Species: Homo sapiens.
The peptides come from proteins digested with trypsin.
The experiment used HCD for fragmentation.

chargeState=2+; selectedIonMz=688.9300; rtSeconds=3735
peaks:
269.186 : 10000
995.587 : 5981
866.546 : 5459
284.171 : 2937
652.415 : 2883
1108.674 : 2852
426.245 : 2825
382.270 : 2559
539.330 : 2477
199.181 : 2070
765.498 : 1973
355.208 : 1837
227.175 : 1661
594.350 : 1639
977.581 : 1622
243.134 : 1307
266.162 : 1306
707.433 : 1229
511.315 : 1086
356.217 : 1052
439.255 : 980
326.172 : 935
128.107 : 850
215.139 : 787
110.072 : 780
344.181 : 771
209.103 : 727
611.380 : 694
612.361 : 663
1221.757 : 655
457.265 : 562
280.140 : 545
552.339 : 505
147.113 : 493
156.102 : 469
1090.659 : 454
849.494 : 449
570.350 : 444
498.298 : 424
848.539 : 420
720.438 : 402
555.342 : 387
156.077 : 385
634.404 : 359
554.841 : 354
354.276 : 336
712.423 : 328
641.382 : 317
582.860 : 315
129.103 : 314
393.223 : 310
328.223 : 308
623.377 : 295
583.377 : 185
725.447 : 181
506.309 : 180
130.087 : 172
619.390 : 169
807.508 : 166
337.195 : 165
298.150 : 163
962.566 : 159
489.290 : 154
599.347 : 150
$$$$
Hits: {"[Acetyl]-ILLETLLLAAHK": "99%"}
Mods: acetylation on the N-terminus
Formula: C65H113N15O17
Calculated monoisotopic mass: 1375.8439 Da
Intensity explained: 92%
Bonds covered: 11 of 11
Source protein: Glucokinase regulatory protein (GCKR, Q14397)
Order taken from the database: none
Fragment ions: immonium H (110.07); a1 (128.11); y1-H2O (129.10); y1-NH3 (130.09); y1 (147.11); b1 (156.10); internal-LL-CO (199.18); internal-AH (209.10); internal-TL (215.14); internal-LL (227.18); internal-LE (243.13); y2-H2O (266.16); b2 (269.19); internal-AAH (280.14); y2 (284.17); internal-LET-H2O (326.17); internal-TLL (328.22); internal-LET (344.18); a3 (354.28); y3 (355.21); internal-LLE (356.22); b3 (382.27); internal-LAAH (393.22); y4 (426.25); internal-LLET (457.27); y9-H2O(2+) (489.29); y9(2+) (498.30); b4 (511.32); y5 (539.33); y10(2+) (554.84); y10(2+)+i (555.34); b5-H2O (594.35); y11(2+) (611.38); b5 (612.36); y6 (652.42); b6-H2O (707.43); b6 (725.45); y7 (765.50); y8-H2O (848.54); y8 (866.55); y9-H2O (977.58); y9 (995.59); y10-H2O (1090.66); y10 (1108.67); y11 (1221.76)